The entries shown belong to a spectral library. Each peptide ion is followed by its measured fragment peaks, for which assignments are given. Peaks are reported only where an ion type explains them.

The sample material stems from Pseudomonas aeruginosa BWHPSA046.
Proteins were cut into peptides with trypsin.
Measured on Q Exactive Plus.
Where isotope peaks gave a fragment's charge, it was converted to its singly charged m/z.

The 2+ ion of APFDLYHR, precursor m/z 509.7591
86.097,986 = imm(L/I) | 110.072,148 = imm(H) | 120.081,351 = imm(F) | 136.076,229 = imm(Y) | 141.102,333 = a2 | 158.092,77 = y1-NH3
169.097,227 = b2 | 175.119,547 = y1 | 217.134,192 = int. PF-CO | 245.128,47 = int. PF | 360.155,118 = int. PFD | 431.190,54 = b4
588.323,340 = y4 | 703.350,601 = y5 | 850.417,609 = y6 | 947.471,999 = y7
Certainty: 95%

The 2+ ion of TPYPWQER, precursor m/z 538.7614
84.045,56 = imm(E-H2O) | 101.071,38 = imm(Q) | 102.055,42 = imm(E) | 136.076,540 = imm(Y) | 171.112,133 = a2 | 175.119,194 = y1
181.097,92 = b2-H2O | 199.108,118 = b2 | 362.168,41 = b3 | 618.300,80 = y4 | 715.351,999 = y5 | 878.413,220 = y6
Certainty: 98%

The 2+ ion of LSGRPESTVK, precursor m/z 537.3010
84.081,38 = imm(K-NH3) | 86.097,58 = imm(L/I) | 129.102,75 = y1-H2O | 130.086,79 = y1-NH3 | 147.113,150 = y1 | 173.128,14 = a2
201.123,12 = b2 | 246.181,31 = y2 | 414.245,16 = b4 | 434.260,13 = y4 | 640.340,25 = b6 | 660.358,13 = y6
727.374,20 = b7 | 800.425,27 = a8 | 810.408,67 = b8-H2O | 828.418,134 = b8 | 873.478,15 = y8 | 899.491,84 = a9
909.475,12 = b9-H2O | 927.487,116 = b9 | 960.505,43 = y9 | 1073.593,999 = precursor
Certainty: 99%